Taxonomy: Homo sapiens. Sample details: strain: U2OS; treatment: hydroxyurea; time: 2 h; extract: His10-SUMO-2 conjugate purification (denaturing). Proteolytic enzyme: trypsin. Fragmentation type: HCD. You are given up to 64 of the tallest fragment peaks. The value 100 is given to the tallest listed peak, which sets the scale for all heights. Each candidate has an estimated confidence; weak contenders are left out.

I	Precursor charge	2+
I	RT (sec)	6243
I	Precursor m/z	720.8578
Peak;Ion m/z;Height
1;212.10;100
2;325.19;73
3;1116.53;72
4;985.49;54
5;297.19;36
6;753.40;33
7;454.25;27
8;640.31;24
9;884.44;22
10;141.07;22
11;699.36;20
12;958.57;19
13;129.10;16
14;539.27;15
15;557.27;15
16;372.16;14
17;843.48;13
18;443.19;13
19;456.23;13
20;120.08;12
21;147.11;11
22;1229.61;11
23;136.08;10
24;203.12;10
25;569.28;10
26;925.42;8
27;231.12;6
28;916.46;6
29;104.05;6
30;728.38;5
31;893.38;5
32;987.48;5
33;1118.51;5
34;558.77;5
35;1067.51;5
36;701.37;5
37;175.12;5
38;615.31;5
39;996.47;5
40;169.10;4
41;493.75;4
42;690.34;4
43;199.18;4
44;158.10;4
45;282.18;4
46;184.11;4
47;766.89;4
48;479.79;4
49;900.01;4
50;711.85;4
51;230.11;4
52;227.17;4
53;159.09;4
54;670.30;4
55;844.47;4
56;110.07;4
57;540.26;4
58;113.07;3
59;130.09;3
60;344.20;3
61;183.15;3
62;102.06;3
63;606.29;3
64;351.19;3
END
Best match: (+43.01)-PAIMTMLADHAAR
Probability correct: 99%
Mods: carbamylation on the N-terminus | Theoretical neutral mass: 1439.7013 Da | Precursor error: -0.2 ppm | Explained intensity: 68% | Organism: Homo sapiens | Neutral mass: 1439.701 Da
What each peak is: imm. M at 104.05; imm. H at 110.07; a(1)+ at 113.07; b(1)+ at 141.07; y(1)+ at 175.12; a(2)+ at 184.11; b(2)+ at 212.10; a(3)+ at 297.19; b(3)+ at 325.19; y(4)+ at 454.25; b(4)+ at 456.23; b(5)-H2O+ at 539.27; b(5)+ at 557.27; y(10)++ at 558.77; y(5)+ at 569.28; y(11)++ at 615.31; y(6)+ at 640.31; b(6)-H2O+ at 670.30; p-H2O++ at 711.85; y(7)+ at 753.40; y(8)+ at 884.44; y(9)+ at 985.49; y(10)+ at 1116.53; y(11)+ at 1229.61